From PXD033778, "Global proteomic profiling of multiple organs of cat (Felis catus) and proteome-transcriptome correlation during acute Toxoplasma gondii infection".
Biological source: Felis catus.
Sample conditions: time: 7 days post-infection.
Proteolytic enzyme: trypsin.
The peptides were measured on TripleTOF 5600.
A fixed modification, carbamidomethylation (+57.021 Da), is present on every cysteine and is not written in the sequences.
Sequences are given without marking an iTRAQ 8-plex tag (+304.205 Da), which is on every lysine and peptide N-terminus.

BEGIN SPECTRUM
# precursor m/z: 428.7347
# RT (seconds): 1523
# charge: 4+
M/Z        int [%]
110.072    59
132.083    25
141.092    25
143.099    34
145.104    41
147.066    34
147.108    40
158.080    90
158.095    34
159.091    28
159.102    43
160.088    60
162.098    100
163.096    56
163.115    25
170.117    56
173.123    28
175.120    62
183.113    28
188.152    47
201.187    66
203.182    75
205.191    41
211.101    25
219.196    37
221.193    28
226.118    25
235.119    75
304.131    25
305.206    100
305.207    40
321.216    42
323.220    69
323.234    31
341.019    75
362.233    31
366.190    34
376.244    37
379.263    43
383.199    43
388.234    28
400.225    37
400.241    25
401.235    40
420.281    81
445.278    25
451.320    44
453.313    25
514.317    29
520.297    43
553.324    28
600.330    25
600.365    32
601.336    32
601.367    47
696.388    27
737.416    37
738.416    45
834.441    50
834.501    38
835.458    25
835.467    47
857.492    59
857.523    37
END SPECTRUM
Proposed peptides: no confident match